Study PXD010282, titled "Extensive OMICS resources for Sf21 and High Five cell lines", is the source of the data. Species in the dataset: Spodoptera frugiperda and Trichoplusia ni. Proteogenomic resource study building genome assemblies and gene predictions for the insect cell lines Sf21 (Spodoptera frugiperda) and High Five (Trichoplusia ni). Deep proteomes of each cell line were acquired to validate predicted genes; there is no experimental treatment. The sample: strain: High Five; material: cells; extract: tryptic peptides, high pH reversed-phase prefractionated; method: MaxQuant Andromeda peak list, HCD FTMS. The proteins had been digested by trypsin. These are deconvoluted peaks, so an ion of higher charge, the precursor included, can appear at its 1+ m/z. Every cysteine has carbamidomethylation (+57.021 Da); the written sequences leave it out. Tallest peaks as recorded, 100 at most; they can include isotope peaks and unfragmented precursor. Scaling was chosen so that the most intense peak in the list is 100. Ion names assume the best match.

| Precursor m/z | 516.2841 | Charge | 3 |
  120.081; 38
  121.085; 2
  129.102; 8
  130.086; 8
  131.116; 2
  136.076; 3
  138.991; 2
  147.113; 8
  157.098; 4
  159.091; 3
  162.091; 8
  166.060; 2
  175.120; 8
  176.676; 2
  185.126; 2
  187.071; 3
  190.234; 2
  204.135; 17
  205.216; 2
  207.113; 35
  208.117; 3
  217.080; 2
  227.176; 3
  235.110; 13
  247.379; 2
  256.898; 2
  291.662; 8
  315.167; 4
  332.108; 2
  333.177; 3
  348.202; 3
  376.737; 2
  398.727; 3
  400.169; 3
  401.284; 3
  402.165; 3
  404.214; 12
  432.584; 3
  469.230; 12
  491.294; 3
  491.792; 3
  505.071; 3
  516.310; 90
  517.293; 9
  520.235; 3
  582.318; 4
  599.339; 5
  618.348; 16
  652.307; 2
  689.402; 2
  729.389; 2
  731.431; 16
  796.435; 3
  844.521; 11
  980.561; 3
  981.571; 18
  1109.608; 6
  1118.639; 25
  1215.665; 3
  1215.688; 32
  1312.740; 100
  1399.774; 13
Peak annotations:
147.11: y1 +K
204.14: y2 +G
333.18: y3 +E
404.21: y4 +A
618.35: y6 +TL
731.43: y7 +L
844.52: y8 +I
981.57: y9 +H
491.29: y9²⁺
1118.64: y10 +H
1215.69: y11 +P
1312.74: y12 +P
1399.77: y13 +S
235.11: b2 +FS
129.10: y1-H2O
130.09: y1-NH3
315.17: y3-H2O
599.34: y11-H2O²⁺
207.11: a2
187.07: int. EG
227.18: int. IL
469.23: int. PPHH
582.32: int. PPHHI
120.08: F immonium
121.09: F immonium 13C
208.12: a2 13C
491.79: y9²⁺ 13C
Sequence: FSPPHHILTLAEGK
How sure: 99%
PTMs: none
Calculated monoisotopic mass: 1545.8304 Da
Explained intensity: 67%
Bonds covered: 12 of 13
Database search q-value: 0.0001
Source protein: Nodal modulator 3 (LOC113501382, A0A7E5WC73)
Position in protein: 874-887
Observed mass: 1545.830 Da